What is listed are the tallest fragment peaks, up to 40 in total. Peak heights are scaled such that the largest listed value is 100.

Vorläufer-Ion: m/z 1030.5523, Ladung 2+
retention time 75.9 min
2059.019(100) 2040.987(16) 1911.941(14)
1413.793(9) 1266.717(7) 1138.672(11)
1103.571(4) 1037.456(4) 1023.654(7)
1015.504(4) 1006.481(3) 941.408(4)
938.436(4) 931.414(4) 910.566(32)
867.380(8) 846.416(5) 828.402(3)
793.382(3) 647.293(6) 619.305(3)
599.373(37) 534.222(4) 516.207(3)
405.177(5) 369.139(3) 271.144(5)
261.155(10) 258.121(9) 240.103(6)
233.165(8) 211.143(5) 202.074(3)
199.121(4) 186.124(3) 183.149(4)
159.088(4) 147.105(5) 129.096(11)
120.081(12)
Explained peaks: y5 599.373, y8 +PTL 910.566, y9 +L 1023.654, y10 +D 1138.672, y11 +Q 1266.717, y12 +F 1413.793, b2 +IF 261.155, b5 +EQE 647.293, b8 +FQD 1037.456, a2 233.165, a5 619.305, internal FEQ 405.177, immonium F 120.081
Best match: IFEQEFQDLPTLPLIEK, 90%
PTMs: none | Calculated mass: 2059.0878 Da | Mass error: +1.1 ppm | Share of listed intensity explained: 39% | Bonds covered: 7 of 16 | Measured neutral mass: 2059.090 Da

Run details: The peptides result from digestion with trypsin.